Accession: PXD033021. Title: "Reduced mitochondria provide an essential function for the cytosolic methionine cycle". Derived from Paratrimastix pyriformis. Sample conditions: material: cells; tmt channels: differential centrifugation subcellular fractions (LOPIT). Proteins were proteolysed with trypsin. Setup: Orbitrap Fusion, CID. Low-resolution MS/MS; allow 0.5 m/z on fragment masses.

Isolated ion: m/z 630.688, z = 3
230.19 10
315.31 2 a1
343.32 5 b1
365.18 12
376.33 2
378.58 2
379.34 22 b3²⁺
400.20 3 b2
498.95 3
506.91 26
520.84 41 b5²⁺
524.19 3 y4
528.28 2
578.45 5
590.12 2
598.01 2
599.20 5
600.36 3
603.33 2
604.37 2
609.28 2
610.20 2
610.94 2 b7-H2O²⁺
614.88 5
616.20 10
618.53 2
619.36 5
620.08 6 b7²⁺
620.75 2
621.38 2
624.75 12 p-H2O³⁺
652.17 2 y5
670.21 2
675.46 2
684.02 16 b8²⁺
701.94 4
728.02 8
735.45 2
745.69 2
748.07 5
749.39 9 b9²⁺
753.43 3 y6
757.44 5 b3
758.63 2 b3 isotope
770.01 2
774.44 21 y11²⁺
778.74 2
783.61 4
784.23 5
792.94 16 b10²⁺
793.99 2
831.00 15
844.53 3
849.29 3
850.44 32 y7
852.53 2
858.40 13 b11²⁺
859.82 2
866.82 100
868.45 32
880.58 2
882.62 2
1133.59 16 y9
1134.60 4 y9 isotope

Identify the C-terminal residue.
R, that is, arginine.

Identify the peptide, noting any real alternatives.
#1 [TMT6plex]-LGK[TMT6plex]PWPTQMSMR (almost certain)

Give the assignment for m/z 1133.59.
At m/z 1133.59: y9, corresponding to the last 9 residues (PWPTQMSMR), charge 1+.

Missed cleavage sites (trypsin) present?
Missed cleavages: none.

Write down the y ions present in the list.
y4, y5, y6, y7, y9 and y11.

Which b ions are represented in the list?
b1, b2, b3, b5, b7, b8, b9, b10 and b11.